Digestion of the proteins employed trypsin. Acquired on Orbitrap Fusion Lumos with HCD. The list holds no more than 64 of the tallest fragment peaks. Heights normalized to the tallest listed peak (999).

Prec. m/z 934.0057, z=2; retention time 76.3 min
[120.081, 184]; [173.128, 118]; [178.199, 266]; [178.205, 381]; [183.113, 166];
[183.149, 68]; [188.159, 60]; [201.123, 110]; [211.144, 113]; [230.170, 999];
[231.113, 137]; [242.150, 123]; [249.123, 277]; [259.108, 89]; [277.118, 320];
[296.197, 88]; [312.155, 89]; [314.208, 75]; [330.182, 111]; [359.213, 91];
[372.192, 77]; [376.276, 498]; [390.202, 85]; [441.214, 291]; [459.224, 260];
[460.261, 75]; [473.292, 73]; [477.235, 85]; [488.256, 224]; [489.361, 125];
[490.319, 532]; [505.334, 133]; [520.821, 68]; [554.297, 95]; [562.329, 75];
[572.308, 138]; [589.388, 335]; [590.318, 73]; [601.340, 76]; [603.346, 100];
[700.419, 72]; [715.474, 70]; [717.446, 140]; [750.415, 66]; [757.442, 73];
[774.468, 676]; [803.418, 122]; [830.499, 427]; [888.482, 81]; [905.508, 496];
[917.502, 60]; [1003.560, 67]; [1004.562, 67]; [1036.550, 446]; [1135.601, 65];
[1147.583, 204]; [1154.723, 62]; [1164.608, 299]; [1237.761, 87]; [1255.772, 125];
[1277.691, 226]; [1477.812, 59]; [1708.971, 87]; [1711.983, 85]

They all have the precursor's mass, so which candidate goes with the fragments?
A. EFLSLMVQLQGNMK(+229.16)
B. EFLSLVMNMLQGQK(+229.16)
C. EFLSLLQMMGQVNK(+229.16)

Answer: C
Count of matched b and y ions: 7 for A, 7 for B and 14 for C.

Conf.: 0.99
Fragment assignments:
120.08	imm(F)
173.13	internal-LS-CO
183.11	internal-LS-H2O
201.12	internal-LS
230.17	whole tag
242.15	internal-LQ
249.12	a2
259.11	b2-H2O
277.12	b2
296.20	internal-LSL-H2O
314.21	internal-LSL
372.19	b3-H2O
376.28	y1
390.20	b3
459.22	b4-H2O
473.29	y2-NH3
477.24	b4
490.32	y2
572.31	b5-H2O
589.39	y3
590.32	b5
700.42	y4-NH3
717.45	y4
757.44	y5-NH3
774.47	y5
888.48	y6-NH3
905.51	y6
1036.55	y7
1147.58	y8-NH3
1164.61	y8
1277.69	y9
1477.81	y11